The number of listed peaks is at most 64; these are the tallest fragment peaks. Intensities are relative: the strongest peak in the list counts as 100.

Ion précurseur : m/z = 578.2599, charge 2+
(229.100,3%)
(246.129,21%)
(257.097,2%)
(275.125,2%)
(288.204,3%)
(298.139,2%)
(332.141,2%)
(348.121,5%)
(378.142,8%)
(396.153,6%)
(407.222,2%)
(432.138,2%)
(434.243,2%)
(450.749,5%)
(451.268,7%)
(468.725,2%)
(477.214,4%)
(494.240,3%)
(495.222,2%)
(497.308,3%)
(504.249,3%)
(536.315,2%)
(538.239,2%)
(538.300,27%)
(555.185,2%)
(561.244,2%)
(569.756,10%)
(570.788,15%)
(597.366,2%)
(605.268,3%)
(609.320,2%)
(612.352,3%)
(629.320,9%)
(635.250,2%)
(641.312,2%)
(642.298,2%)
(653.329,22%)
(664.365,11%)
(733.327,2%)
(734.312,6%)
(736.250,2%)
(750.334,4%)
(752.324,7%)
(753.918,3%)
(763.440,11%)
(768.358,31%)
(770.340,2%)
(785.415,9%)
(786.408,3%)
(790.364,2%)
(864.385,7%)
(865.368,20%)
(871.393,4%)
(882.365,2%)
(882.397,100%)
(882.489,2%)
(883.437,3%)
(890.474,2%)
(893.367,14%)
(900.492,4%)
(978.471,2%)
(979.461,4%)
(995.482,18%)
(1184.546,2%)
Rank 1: C[+57.0215]LNDDSYIR
Reliability: very strong
Runners-up: nothing close
Molecular formula: C47H74N14O18S; Theoretical neutral mass: 1154.5026 Da; Error: +2.3 ppm; Cleavages seen: 7 of 8; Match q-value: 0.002; Measured neutral mass: 1154.505 Da; Residues whose order the peaks leave open: I8-R9
Fragment matches: 246.129: a2, 288.204: y2, 432.138: NDDS internal, 434.243: y3-NH3, 451.268: y3, 538.300: y4, 653.329: y5, 768.358: y6, 864.385: y7-H2O, 865.368: y7-NH3, 882.397: y7, 995.482: y8

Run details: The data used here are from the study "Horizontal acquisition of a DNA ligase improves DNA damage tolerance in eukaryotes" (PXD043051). The sample derives from Adineta vaga. The sample: material: whole animal soluble protein extract. Enzymatic digestion was performed using trypsin. Instrument = timsTOF Pro.